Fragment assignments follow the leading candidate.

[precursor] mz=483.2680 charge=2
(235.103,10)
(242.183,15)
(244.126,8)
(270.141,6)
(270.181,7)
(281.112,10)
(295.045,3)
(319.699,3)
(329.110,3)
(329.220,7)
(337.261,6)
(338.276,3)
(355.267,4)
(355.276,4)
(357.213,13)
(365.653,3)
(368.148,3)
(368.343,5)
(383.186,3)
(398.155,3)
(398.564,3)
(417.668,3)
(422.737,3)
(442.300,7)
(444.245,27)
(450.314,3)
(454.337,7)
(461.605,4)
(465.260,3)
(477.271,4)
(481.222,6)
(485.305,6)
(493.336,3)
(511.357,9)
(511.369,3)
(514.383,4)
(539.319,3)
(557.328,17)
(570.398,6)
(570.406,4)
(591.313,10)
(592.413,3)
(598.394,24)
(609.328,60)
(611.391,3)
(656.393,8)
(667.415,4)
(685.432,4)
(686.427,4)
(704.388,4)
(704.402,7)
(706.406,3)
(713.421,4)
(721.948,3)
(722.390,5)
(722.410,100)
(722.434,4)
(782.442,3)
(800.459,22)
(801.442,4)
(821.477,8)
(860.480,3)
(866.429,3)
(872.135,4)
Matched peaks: 244.126: b3 | 270.181: internal GVL | 281.112: y2 | 329.220: a4 | 357.213: b4 | 368.148: y3 | 442.300: internal LKIS | 444.245: internal KISD | 454.337: internal VLKI | 481.222: y4 | 485.305: b5 | 570.398: a6 | 591.313: y5-H2O | 598.394: b6 | 609.328: y5 | 667.415: b7-H2O | 685.432: b7 | 704.402: y6-H2O | 722.410: y6 | 782.442: b8-H2O | 800.459: b8 | 821.477: y7 | 860.480: y8-H2O
Sequences that fit: {"SGVLKISDF": "99%"}
Mods: none
Molecular formula: C44H72N10O14
Error: -1.6 ppm
Bond coverage: 7 of 8
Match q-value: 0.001
Taxon: Mus musculus

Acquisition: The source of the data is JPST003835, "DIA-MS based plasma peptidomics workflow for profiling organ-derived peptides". Source species: Mus musculus. Sample conditions: material: plasma; extract: endogenous peptide extract. Data were acquired on peptides that had not been treated with a protease. Measured on timsTOF HT.